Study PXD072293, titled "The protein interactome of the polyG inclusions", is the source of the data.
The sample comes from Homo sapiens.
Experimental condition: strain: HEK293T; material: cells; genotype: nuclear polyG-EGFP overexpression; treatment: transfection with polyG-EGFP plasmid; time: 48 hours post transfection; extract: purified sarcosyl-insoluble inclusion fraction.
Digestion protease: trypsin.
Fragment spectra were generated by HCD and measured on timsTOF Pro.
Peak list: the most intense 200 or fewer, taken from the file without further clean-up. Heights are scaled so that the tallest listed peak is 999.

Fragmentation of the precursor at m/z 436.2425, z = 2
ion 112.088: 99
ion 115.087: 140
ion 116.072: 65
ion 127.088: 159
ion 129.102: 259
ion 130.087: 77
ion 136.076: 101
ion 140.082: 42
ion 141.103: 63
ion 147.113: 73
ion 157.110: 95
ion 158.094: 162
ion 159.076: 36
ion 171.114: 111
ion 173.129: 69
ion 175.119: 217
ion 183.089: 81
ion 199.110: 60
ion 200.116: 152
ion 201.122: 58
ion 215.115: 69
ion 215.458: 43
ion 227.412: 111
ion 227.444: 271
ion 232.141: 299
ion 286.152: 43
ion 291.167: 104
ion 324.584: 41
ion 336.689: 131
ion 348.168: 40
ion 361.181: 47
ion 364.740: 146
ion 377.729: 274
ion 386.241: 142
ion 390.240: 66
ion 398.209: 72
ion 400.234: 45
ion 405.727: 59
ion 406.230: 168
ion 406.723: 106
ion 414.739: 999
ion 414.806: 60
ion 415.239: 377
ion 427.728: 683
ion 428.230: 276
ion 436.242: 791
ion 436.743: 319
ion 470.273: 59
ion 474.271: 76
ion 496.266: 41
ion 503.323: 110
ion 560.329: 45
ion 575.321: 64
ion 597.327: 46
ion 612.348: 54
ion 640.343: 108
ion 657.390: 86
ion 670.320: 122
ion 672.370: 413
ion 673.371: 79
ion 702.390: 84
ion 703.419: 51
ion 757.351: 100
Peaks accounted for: 175.119 y1, 232.141 y2, 361.181 y3, 474.271 y4, 575.321 y5, 672.370 y6, 336.689 y6 2+, 200.116 b1, 398.209 b3, 640.343 b5, 157.110 y1-H2O, 158.094 y1-NH3, 215.115 y2-NH3, 612.348 a5, 427.728 parent-NH3 2+, 436.242 parent 2+, 112.088 Imm-R-NH3, 428.230 parent-NH3 2+ isotope, 436.743 parent 2+ isotope, 673.371 y6 isotope
Candidates, best first: {"[Carbamyl]-RPTLEGR": "90%"}
Formula: C35H62N14O12; Monoisotopic mass: 870.4672 Da; Intensity explained: 45%; Cleavages seen: 6 of 6; Species: Homo sapiens; Residues the ladder does not order: none